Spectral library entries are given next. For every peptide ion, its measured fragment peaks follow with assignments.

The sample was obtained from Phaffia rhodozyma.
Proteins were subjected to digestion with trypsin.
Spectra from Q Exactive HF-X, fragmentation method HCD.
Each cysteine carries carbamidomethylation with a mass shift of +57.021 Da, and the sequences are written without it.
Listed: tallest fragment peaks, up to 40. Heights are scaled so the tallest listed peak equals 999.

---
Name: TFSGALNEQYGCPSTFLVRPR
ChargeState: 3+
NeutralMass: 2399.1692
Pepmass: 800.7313
m_z: [119.611, 119.667, 120.081, 136.076, 175.119, 176.107, 177.102, 184.073, 216.098, 221.128, 249.123, 272.172, 299.134, 318.144, 336.155, 375.166, 442.277, 446.203, 464.213, 536.816, 559.288, 616.831, 645.342, 726.874, 782.390, 790.903, 846.423, 855.424, 903.933, 912.446, 917.930, 968.987, 1004.507, 1025.005, 1033.017, 1055.607, 1067.522, 1068.023, 1072.626, 1076.533]
ab: [26, 30, 119, 28, 41, 41, 46, 46, 83, 999, 210, 62, 33, 37, 36, 25, 27, 72, 33, 65, 33, 38, 172, 173, 51, 199, 45, 183, 54, 380, 26, 254, 91, 27, 273, 56, 37, 78, 28, 838]
annotation: [null, null, "immonium F", "immonium Y", "y1", null, null, null, "internal-SGA", "a2", "b2", "y2", null, "b3-H2O", "b3", "b4-H2O", null, "b5-H2O", "b5", "y9 2+", "b6-H2O", "y10 2+", "y11 2+", "y12 2+", "y13-NH3 2+", "y13 2+", "y14-H2O 2+", "y14 2+", "y15-NH3 2+", "y15 2+", null, "y16 2+", "y17 2+", null, "y18 2+", "y9-NH3", "y19-H2O 2+", "y19-NH3 2+", "y9", "y19 2+"]
Match probability: 99%

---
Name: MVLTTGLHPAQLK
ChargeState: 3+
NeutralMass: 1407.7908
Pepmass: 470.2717
m_z: [110.072, 120.081, 129.102, 130.086, 136.076, 140.143, 147.113, 157.133, 158.100, 175.119, 185.165, 187.144, 199.180, 203.121, 213.160, 215.139, 227.175, 231.116, 237.135, 288.203, 322.187, 343.233, 350.218, 420.229, 437.214, 482.783, 533.305, 551.257, 556.345, 580.841, 589.850, 693.403, 702.392, 714.320, 755.369, 799.699, 826.403, 827.405, 863.511, 964.556]
ab: [139, 61, 166, 83, 205, 80, 113, 44, 242, 102, 119, 96, 615, 636, 65, 59, 156, 175, 120, 190, 437, 101, 45, 47, 48, 103, 132, 158, 253, 44, 83, 102, 124, 999, 52, 48, 46, 235, 67, 91]
annotation: ["immonium H", null, "y1-H2O", "y1-NH3", null, null, "y1", null, null, null, null, null, null, "a2", null, null, null, "b2", null, null, null, null, null, null, null, "y9 2+", "y10 2+", null, "y5", "y11-H2O 2+", "y11 2+", "y6", null, null, null, null, null, null, "y8", "y9"]
Match probability: 99%

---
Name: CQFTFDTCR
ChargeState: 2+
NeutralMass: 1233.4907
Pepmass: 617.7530
m_z: [120.081, 129.102, 133.043, 136.076, 145.097, 173.092, 175.119, 178.064, 181.061, 185.092, 186.087, 198.087, 203.103, 250.118, 262.151, 272.070, 287.135, 289.096, 392.737, 422.202, 436.196, 444.244, 461.246, 551.224, 553.320, 574.331, 659.384, 674.383, 687.414, 698.292, 774.454, 784.467, 790.424, 799.340, 887.476, 946.408, 947.527, 960.519, 1031.555, 1061.571]
ab: [107, 70, 173, 83, 178, 190, 200, 312, 77, 84, 65, 87, 67, 210, 90, 103, 286, 261, 71, 68, 189, 99, 99, 108, 122, 101, 74, 106, 80, 167, 104, 999, 66, 282, 134, 403, 111, 94, 143, 98]
annotation: ["immonium F", null, "a1", null, null, null, "y1", null, null, null, null, null, null, null, null, "b2-NH3", null, "b2", null, null, "y3", null, null, "y4", null, null, null, null, null, "y5", null, null, null, "y6", null, "y7", null, null, null, null]
Match probability: 99%

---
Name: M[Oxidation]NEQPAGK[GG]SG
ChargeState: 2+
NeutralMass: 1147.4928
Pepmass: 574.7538
m_z: [110.072, 129.102, 141.102, 147.113, 163.071, 175.119, 201.123, 217.064, 243.145, 245.059, 258.108, 261.156, 262.086, 300.167, 327.130, 344.192, 371.204, 373.220, 374.101, 374.243, 387.199, 391.128, 405.209, 408.154, 429.245, 462.230, 468.256, 502.159, 516.278, 519.187, 545.799, 555.288, 612.311, 630.320, 704.357, 705.360, 803.427, 804.428, 860.428, 905.478]
ab: [131, 449, 238, 189, 402, 246, 183, 283, 316, 166, 211, 281, 854, 342, 165, 141, 180, 260, 164, 222, 164, 688, 185, 273, 320, 191, 566, 134, 280, 616, 146, 253, 128, 999, 284, 443, 277, 621, 182, 320]
annotation: [null, null, null, null, "y2", null, null, null, null, "b2-NH3", null, null, "b2", null, "b3-CH4SO", null, "internal-AGK[GG]", null, "b3-NH3", null, "y3-H2O", "b3", "y3", null, null, "y4", "internal-PAGK[GG]", "b4-NH3", null, "b4", null, "internal-PAGK[GG]S", "y6-H2O", "y6", null, null, null, null, null, null]
Match probability: 99%

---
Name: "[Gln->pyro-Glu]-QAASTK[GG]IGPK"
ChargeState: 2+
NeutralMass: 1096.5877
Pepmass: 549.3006
m_z: [129.102, 141.102, 143.118, 171.113, 187.071, 214.118, 226.118, 240.134, 242.150, 244.093, 244.129, 244.165, 271.140, 301.187, 314.182, 356.229, 357.177, 384.224, 414.270, 427.266, 492.279, 492.754, 535.303, 540.294, 543.276, 643.341, 653.325, 656.409, 657.320, 671.336, 741.426, 756.424, 757.457, 813.409, 844.491, 856.452, 898.460, 927.489, 967.485, 984.510]
ab: [932, 243, 634, 227, 222, 221, 331, 220, 468, 295, 255, 226, 999, 582, 644, 278, 295, 277, 305, 588, 242, 292, 549, 297, 313, 223, 280, 268, 284, 375, 290, 422, 307, 232, 243, 589, 233, 241, 323, 691]
annotation: ["y1-H2O", null, null, null, null, null, "a3", null, null, null, null, "y2", null, "y3", null, null, null, null, "y4", null, null, null, null, "p-H2O 2+", null, null, null, "y5", null, null, null, null, "y6", null, "y7", null, null, null, null, null]
Match probability: 99%

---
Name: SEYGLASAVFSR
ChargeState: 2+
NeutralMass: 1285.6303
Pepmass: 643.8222
m_z: [113.071, 120.081, 129.102, 136.076, 169.097, 171.113, 175.119, 181.097, 189.087, 199.108, 207.113, 217.082, 231.097, 252.134, 270.144, 355.234, 373.218, 383.228, 444.256, 496.313, 502.280, 526.826, 557.340, 631.352, 666.356, 670.424, 730.418, 737.394, 745.363, 783.509, 850.479, 854.546, 876.403, 877.490, 907.497, 941.451, 955.594, 965.579, 1052.647, 1070.562]
ab: [204, 240, 459, 999, 165, 301, 375, 204, 366, 281, 604, 483, 236, 299, 408, 214, 306, 487, 656, 173, 646, 237, 937, 191, 562, 817, 206, 841, 205, 480, 205, 536, 236, 230, 472, 280, 391, 177, 639, 335]
annotation: [null, "immonium F", null, "immonium Y", null, null, "y1", null, "a2", null, null, "b2", null, null, null, null, null, null, null, null, null, null, null, null, "y6", null, null, "y7", null, null, "y8", null, null, null, "y9", null, null, null, null, "y10"]
Match probability: 99%